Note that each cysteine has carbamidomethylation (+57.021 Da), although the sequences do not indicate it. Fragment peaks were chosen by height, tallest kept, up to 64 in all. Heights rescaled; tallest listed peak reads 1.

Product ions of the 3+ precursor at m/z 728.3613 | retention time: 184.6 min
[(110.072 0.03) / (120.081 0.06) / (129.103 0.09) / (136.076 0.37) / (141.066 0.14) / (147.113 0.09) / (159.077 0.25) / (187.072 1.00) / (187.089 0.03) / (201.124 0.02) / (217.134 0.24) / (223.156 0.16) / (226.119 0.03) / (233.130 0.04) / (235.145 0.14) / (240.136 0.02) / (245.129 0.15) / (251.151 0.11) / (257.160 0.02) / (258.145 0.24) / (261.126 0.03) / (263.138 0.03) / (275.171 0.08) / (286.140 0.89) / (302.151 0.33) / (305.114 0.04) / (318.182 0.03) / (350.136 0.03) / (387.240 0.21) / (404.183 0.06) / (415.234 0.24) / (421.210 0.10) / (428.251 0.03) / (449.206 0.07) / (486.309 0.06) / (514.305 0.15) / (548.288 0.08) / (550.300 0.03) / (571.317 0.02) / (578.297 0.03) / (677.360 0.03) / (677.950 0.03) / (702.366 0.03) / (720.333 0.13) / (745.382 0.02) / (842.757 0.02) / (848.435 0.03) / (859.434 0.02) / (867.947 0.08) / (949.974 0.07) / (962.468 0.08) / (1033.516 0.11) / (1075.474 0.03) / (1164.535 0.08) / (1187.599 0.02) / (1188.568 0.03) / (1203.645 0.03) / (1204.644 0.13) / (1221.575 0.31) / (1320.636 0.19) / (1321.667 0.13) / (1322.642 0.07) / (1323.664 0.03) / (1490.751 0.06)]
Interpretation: GEVYPFGIVGMANKGDCLQK - firm, 99%
Mods: only the fixed ones | Elemental formula: C96H151N25O29S2 | Calculated mass: 2182.0551 Da | Share of listed intensity explained: 77% | From protein: Cold shock domain-containing protein E1 (CSDE1, O75534) | Measured neutral mass: 2182.062 Da | Residues the ladder does not order: G1-E2, P5-F6, G7-I8, V9-G10, G15-D16, C17-L18
Peak annotations: 120.081 (imm. F); 129.103 (y1-H2O); 136.076 (imm. Y); 147.113 (y1); 159.077 (a2); 187.072 (b2); 217.134 (internal PF-CO); 233.130 (internal YP-CO); 235.145 (internal VY-CO); 245.129 (internal PF); 257.160 (y2-H2O); 258.145 (a3); 261.126 (internal YP); 263.138 (internal VY); 275.171 (y2); 286.140 (b3); 302.151 (internal PFG); 318.182 (internal FGI); 415.234 (internal PFGI); 421.210 (a4); 449.206 (b4); 514.305 (internal PFGIV); 548.288 (y4); 720.333 (y6); 848.435 (y7); 859.434 (y16-NH3++); 867.947 (y16++); 962.468 (y8); 1033.516 (y9); 1164.535 (y10); 1221.575 (b12); 1320.636 (y12); 1490.751 (y14)

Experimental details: The sample was taken from Homo sapiens. Conditions of this sample: strain: HEK293T; material: cells; method: Q Exactive, data-dependent MS/MS. Enzyme: trypsin. Peptide fragmentation: HCD.